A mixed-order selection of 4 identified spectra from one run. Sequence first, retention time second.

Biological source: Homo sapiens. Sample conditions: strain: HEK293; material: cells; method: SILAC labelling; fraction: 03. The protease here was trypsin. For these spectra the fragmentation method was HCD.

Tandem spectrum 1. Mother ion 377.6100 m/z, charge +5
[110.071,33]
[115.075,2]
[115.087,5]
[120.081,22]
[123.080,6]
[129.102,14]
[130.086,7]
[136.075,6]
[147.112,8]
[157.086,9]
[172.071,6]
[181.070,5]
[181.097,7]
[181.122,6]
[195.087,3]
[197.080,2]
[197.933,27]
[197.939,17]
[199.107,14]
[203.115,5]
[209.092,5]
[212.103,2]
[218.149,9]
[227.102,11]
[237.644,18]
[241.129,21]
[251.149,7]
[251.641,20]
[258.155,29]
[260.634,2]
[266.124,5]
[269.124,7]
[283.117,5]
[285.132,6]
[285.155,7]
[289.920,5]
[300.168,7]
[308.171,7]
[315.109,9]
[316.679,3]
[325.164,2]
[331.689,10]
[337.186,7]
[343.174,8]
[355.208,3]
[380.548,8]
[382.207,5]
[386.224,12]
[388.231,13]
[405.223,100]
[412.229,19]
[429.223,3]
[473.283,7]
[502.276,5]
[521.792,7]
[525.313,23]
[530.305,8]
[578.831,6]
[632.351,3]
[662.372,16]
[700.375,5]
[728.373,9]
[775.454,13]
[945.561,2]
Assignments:
| m/z | ion |
|---|---|
| 110.07 | H immonium |
| 120.08 | F immonium |
| 129.10 | y1-H2O |
| 130.09 | y1-NH3 |
| 147.11 | y1 |
| 172.07 | int. NG |
| 195.09 | int. GH |
| 199.11 | int. PE-CO |
| 203.12 | b3 2+ |
| 209.09 | int. PE-H2O |
| 212.10 | int. PN |
| 218.15 | y2 |
| 227.10 | int. PE |
| 241.13 | b2-NH3 |
| 251.15 | int. LH |
| 251.64 | b4 2+ |
| 258.16 | b2 |
| 266.12 | int. GHA |
| 269.12 | int. PNG |
| 285.16 | int. NGI |
| 300.17 | b5 2+ |
| 308.17 | int. HIG |
| 331.69 | y6 2+ |
| 355.21 | y3 |
| 382.21 | int. PNGI |
| 386.22 | y11 3+ |
| 388.23 | y7 2+ |
| 405.22 | b3 |
| 412.23 | y4 |
| 473.28 | y9 2+ |
| 502.28 | b4 |
| 521.79 | y10-NH3 2+ |
| 525.31 | y5 |
| 530.31 | y10 2+ |
| 578.83 | y11 2+ |
| 632.35 | int. PNGILH |
| 662.37 | y6 |
| 700.38 | a6 |
| 728.37 | b6 |
| 775.45 | y7 |
| 945.56 | y9 |
Best match: TRFPPEPNGILHIGHAK (very strong, 99%)
Recorded at 47.6 min

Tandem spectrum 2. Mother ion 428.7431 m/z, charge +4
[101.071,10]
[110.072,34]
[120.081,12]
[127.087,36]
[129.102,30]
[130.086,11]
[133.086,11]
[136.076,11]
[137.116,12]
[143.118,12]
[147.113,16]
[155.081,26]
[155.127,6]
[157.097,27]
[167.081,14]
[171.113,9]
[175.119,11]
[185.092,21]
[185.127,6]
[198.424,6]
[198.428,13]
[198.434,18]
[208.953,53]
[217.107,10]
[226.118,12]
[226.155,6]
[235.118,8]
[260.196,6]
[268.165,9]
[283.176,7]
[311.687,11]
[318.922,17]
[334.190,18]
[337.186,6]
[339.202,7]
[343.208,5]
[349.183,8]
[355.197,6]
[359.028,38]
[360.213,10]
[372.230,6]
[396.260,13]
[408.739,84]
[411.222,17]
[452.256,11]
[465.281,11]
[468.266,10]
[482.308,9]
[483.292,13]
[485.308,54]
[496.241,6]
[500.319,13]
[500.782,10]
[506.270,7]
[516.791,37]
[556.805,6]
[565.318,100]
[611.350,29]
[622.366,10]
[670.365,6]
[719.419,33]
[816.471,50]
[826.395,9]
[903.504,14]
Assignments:
| m/z | ion |
|---|---|
| 101.07 | Q immonium |
| 110.07 | H immonium |
| 127.09 | int. PG-CO |
| 129.10 | y1-H2O |
| 130.09 | y1-NH3 |
| 133.09 | b3-H2O 2+ |
| 143.12 | int. GL-CO |
| 147.11 | y1 |
| 155.08 | int. PG |
| 157.10 | int. PS-CO |
| 167.08 | int. PS-H2O |
| 171.11 | int. GL |
| 185.09 | int. PS |
| 226.12 | int. PQ |
| 226.16 | b2 |
| 235.12 | int. PH |
| 260.20 | y2 |
| 268.17 | int. PGL |
| 283.18 | b3 |
| 311.69 | y5 2+ |
| 334.19 | y9 3+ |
| 339.20 | int. PQL |
| 355.20 | int. PGLS |
| 360.21 | y6 2+ |
| 396.26 | b4 |
| 408.74 | y7 2+ |
| 452.26 | y8 2+ |
| 465.28 | b5-H2O |
| 483.29 | b5 |
| 485.31 | y4 |
| 500.78 | y9 2+ |
| 611.35 | b6 |
| 622.37 | y5 |
| 670.37 | int. PPHPQL |
| 719.42 | y6 |
| 816.47 | y7 |
| 903.50 | y8 |
Best match: KPGLSQTPSPPHPQLK (very strong, 99%)
Recorded at 32.6 min

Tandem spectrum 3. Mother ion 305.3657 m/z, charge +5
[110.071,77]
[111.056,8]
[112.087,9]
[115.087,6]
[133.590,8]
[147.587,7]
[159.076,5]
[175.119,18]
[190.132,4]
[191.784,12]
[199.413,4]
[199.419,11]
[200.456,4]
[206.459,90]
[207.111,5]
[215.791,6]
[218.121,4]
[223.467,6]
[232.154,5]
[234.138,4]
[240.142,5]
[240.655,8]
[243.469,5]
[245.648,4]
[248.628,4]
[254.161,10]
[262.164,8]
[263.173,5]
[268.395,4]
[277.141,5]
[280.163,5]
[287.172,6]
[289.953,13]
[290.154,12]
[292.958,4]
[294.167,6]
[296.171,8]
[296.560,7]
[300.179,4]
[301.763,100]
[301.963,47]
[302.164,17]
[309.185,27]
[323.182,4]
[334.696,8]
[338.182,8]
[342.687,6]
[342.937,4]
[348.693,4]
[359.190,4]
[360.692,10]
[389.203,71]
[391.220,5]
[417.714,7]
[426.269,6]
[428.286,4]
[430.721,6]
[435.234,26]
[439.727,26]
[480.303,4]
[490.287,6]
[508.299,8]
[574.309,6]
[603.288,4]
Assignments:
| m/z | ion |
|---|---|
| 110.07 | H immonium |
| 112.09 | R-NH3 immonium |
| 147.59 | b2 2+ |
| 159.08 | int. TG |
| 175.12 | y1 |
| 215.79 | b5 3+ |
| 218.12 | y3 2+ |
| 245.65 | b4-H2O 2+ |
| 254.16 | int. RP |
| 277.14 | b2-NH3 |
| 294.17 | b2 |
| 296.17 | y4 2+ |
| 301.76 | precursor-H2O 5+ |
| 301.96 | precursor-NH3 5+ |
| 302.16 | precursor-NH3 5+ isotope |
| 323.18 | b5 2+ |
| 338.18 | y2 |
| 360.69 | y5 2+ |
| 389.20 | y6 2+ |
| 430.72 | y7-H2O 2+ |
| 435.23 | y3 |
| 439.73 | y7 2+ |
| 480.30 | a4 |
| 490.29 | b4-H2O |
| 508.30 | b4 |
| 574.31 | y4-NH3 |
Best match: HRLTHTGERPYR (very strong, 99%)
Recorded at 8.6 min

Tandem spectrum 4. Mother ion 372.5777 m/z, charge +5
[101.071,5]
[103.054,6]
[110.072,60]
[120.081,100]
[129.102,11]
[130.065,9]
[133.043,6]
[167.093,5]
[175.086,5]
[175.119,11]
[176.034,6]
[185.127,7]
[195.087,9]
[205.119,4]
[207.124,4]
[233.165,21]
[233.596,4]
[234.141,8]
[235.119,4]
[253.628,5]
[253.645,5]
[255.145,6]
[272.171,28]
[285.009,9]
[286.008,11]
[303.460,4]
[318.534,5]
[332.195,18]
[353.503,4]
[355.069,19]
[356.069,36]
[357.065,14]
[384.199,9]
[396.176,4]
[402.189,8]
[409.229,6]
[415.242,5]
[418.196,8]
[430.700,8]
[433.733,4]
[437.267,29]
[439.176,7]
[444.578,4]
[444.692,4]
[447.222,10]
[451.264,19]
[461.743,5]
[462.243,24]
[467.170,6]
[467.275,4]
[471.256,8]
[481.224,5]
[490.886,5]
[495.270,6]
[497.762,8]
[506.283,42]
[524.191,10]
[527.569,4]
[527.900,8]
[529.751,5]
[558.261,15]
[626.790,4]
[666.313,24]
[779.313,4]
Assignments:
| m/z | ion |
|---|---|
| 101.07 | Q immonium |
| 110.07 | H immonium |
| 120.08 | F immonium |
| 133.04 | C(cam) immonium |
| 167.09 | int. HG-CO |
| 175.12 | y1 |
| 195.09 | int. HG |
| 205.12 | y3 2+ |
| 207.12 | int. PH-CO |
| 233.17 | a2 |
| 235.12 | int. PH |
| 253.65 | y4 2+ |
| 255.15 | y2-NH3 |
| 272.17 | y2 |
| 353.50 | y9 3+ |
| 402.19 | y6 2+ |
| 409.23 | y3 |
| 418.20 | y11 3+ |
| 430.70 | y7 2+ |
| 481.22 | y8 2+ |
| 490.89 | y13 3+ |
| 506.28 | y4 |
| 529.75 | y9 2+ |
| 558.26 | y10 2+ |
| 626.79 | y11 2+ |
| 666.31 | y5 |
Best match: FIQSMHGPTGHC[+57.0215]PHPR (very strong, 99%)
Recorded at 23.2 min